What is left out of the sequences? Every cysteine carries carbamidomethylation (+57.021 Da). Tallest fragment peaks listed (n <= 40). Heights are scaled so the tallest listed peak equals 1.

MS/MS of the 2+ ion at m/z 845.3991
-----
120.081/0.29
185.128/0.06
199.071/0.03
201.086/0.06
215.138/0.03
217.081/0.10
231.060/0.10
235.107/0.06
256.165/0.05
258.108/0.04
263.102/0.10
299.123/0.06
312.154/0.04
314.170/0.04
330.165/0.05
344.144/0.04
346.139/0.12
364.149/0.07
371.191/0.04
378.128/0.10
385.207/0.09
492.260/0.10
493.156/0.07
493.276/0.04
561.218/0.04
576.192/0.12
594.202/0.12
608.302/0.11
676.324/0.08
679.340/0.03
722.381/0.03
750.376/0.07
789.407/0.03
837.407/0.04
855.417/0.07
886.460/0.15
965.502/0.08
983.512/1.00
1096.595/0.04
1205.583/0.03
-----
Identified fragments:
676.32,y_7
789.41,y_8
886.46,y_9
983.51,y_10
492.26,y_10++
1096.60,y_11
231.06,b_2
378.13,b_3
493.16,b_4
594.20,b_5
965.50,y_10-H2O
576.19,b_5-H2O
199.07,internal DT-H2O
215.14,internal TL
217.08,internal DT
235.11,internal DF-CO
258.11,internal DAA
263.10,internal DF
312.15,internal DTL-H2O
330.17,internal DTL
346.14,internal FDT-H2O
364.15,internal FDT
493.28,internal PPLGQ
608.30,internal PPLGQD
120.08,immonium F
Candidate: DDFDTLPPLGQDAASK
Certainty: 0.99
Molecular formula: C73H112N18O28
Intensity explained: 80%
Protein's organism: Homo sapiens

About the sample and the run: The sample analysed here came from Homo sapiens. Conditions of this sample: clinical group: rheumatoid arthritis; material: CD14+ monocytes; treatment: tocilizumab; time: 4 months; method: LC-MS/MS Q Exactive. The peptide ions were fragmented by HCD.